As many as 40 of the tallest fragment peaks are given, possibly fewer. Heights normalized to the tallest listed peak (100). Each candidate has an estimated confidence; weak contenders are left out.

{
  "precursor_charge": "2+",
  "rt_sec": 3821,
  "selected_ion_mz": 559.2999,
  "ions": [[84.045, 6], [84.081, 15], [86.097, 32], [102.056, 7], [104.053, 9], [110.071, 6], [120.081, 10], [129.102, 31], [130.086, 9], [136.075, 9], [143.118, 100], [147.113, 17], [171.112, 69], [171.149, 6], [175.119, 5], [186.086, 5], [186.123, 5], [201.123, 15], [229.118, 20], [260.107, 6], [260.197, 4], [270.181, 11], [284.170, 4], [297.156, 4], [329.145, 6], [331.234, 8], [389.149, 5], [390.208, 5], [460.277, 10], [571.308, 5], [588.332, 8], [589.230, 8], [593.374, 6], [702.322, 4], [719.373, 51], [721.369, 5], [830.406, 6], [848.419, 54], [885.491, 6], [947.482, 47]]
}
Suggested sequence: AVVEMQEALK
Est. probability: 99%
Modifications: none | Elemental formula: C48H84N12O16S | Calculated monoisotopic mass: 1116.5849 Da | Mass error: +0.3 ppm | Explained intensity: 86% | Bond coverage: 8 of 9 | Protein match: UDP-N-acetylglucosamine--N-acetylmuramyl-(pentapeptide) pyrophosphoryl-undecaprenol N-acetylglucosamine transferase (murG, A0ABM5LW61) | Protein positions: 204-213 | Neutral mass: 1116.585 Da
Annotation:
y1 147.11
y2 260.20
y3 331.23
y4 460.28
y5 588.33
y6 719.37
y7 848.42
y8 947.48
b2 171.11
b3 270.18
y1-H2O 129.10
y1-NH3 130.09
y5-NH3 571.31
y7-H2O 830.41
a2 143.12
VE-CO internal 201.12
VE internal 229.12
MQ internal 260.11
QEA internal 329.15
EMQ internal 389.15
imm E-H2O 84.05
imm K-NH3 84.08
imm L/I 86.10
imm E 102.06
imm M 104.05

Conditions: Species of origin: Bacillus atrophaeus ATCC 9372. Conditions of this sample: strain: ATCC 9372; material: spores; extract: SDS-PAGE single band, trypsin digest. Proteins were cut into peptides with trypsin. Instrument | Q Exactive HF.